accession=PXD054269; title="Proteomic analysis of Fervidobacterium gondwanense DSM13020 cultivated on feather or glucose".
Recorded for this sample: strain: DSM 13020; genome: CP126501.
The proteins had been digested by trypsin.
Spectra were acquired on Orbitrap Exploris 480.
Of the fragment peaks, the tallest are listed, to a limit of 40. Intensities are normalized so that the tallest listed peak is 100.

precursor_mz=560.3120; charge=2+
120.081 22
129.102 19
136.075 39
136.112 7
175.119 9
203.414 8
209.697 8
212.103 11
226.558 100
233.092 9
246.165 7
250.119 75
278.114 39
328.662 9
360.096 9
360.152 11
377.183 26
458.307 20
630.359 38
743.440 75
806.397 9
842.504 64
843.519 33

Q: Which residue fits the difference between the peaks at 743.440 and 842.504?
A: With a residue mass of 99.068, valine (V) matches the gap of 99.064.

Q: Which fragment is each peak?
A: y1 (175.12), y4 (458.31), y6 (630.36), y7 (743.44), y8 (842.50), b2 (278.11), b3 (377.18), b3-NH3 (360.15), a2 (250.12), immonium Y (136.08)

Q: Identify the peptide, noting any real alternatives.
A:
* NYVIGDIVAR	0.99

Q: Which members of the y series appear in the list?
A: y1, y4, y6, y7 and y8.